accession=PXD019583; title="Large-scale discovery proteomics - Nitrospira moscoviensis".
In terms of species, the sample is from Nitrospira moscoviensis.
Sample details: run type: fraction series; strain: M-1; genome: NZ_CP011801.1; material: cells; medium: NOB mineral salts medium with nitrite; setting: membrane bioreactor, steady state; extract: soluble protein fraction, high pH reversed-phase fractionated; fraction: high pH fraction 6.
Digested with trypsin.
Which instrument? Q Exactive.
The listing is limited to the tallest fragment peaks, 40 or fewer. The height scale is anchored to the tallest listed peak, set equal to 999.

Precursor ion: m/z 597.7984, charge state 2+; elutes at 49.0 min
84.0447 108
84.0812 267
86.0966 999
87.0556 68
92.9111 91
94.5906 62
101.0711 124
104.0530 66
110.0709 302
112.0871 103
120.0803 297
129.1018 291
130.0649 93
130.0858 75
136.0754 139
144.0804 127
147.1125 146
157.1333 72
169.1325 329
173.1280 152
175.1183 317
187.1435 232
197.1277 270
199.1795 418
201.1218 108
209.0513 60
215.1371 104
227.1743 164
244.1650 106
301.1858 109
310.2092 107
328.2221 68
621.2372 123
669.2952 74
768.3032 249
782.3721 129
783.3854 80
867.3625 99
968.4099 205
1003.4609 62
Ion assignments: {"86.0966": "imm. L/I", "112.0871": "imm. R-NH3", "120.0803": "imm. F", "173.1280": "internal TV-CO", "175.1183": "y1", "187.1435": "internal IT-CO", "197.1277": "internal IT-H2O", "199.1795": "a2", "201.1218": "internal TV", "215.1371": "internal IT", "227.1743": "b2", "310.2092": "b3-H2O", "328.2221": "b3", "621.2372": "y6", "768.3032": "y7", "867.3625": "y8", "968.4099": "y9"}
Best hit: IITVFGC(+57.02)GGDR, very high, 99%
Modifications: carbamidomethylation on C7
Error: -3.4 ppm
Bond coverage: 5 of 10
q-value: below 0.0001
Protein: UDP-N-acetylmuramoyl-L-alanyl-D-glutamate--2,6-diaminopimelate ligase (murE, A0A0K2G7X0)
Residues: 376-386
Taxon: Nitrospira moscoviensis
Measured neutral mass: 1193.582 Da
Order taken from the database: G6-D10